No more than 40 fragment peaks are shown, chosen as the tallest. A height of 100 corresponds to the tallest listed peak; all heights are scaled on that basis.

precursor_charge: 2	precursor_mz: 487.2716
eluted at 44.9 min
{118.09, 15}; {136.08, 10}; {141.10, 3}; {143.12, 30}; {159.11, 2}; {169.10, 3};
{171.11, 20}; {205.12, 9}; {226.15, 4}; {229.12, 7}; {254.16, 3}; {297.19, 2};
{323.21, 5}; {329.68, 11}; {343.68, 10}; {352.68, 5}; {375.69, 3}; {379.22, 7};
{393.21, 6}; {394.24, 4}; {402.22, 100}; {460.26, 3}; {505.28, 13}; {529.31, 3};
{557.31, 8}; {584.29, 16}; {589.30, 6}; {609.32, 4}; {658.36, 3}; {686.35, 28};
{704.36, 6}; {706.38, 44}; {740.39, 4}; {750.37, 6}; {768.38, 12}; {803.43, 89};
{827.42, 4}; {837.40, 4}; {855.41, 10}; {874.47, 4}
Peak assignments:
118.09 → y1 +V
609.32 → y5
706.38 → y6 +P
803.43 → y7 +P
402.22 → y7^2
874.47 → y8 +A
171.11 → b2 +VA
229.12 → y2-H2O
393.21 → y7-H2O^2
143.12 → a2
141.10 → internal AP-CO
169.10 → internal AP
226.15 → internal PK
297.19 → internal PKA
323.21 → internal PPK
394.24 → internal APPK
460.26 → internal PKAY
557.31 → internal PPKAY
589.30 → internal PKAYE
686.35 → internal PPKAYE
136.08 → imm(Y)
Possible sequences:
1. VAPPKAYEV [0.99]
Formula: C46H72N10O13; Precursor mass error: +0.6 ppm; Cleavages seen: 5 of 8; From protein: All-trans-retinol dehydrogenase [NAD(+)] ADH1B (ADH1B, P00325); Position in protein: 29-37; Organism: Homo sapiens; Precursor neutral mass: 972.529 Da

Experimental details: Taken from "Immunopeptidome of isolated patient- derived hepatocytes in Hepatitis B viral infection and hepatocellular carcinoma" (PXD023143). The biological source of the sample is Homo sapiens. Experimental condition: extract: HLA-I bound peptides (immunoprecipitation). The peptides were analyzed without enzymatic digestion. The measurements used Orbitrap Fusion Lumos as the mass spectrometer and HCD for fragmentation.